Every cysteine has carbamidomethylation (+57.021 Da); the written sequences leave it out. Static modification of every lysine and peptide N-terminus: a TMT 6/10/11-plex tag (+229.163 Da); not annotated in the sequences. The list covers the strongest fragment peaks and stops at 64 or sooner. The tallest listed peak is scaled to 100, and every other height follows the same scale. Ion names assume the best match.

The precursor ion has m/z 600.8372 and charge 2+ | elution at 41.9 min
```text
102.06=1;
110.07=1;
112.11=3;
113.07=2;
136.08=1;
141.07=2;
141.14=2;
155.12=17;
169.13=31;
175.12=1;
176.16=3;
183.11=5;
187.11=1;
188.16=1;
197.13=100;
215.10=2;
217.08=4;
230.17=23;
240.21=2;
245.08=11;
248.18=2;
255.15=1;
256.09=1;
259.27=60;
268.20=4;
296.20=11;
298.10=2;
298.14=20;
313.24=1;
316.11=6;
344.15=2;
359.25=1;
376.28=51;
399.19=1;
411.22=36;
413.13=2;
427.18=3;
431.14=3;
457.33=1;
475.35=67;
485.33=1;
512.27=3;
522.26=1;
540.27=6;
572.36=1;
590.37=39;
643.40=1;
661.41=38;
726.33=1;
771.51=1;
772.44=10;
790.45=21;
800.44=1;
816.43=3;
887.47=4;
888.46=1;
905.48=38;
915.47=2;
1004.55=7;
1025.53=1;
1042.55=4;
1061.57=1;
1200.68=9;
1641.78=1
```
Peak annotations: 175.12 = y1, 816.43 = b5, 255.15 = y2-17, 1200.68 = precursor, 102.06 = immonium E, 230.17 = intact tag
Proposed peptide: LNETELPR
Chance of being right: 0.85
Formula: C49[13C]4H90N13[15N]O17
Cleavages seen: 2 of 7
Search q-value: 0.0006
Measured neutral mass: 1199.660 Da
Order not shown by the fragments: L1-E5, L6-P7

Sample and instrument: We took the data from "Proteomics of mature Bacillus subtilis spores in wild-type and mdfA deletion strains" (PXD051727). Sample from Bacillus subtilis PY79. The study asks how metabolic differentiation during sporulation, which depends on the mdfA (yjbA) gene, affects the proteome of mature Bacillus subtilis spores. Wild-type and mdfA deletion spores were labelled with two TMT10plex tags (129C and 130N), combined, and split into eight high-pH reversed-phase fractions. Experimental condition: strain: PY79; material: mature spores; extract: high pH reversed-phase peptide fraction; fraction: 1. The protease here was trypsin. Instrument for these spectra: Orbitrap Fusion.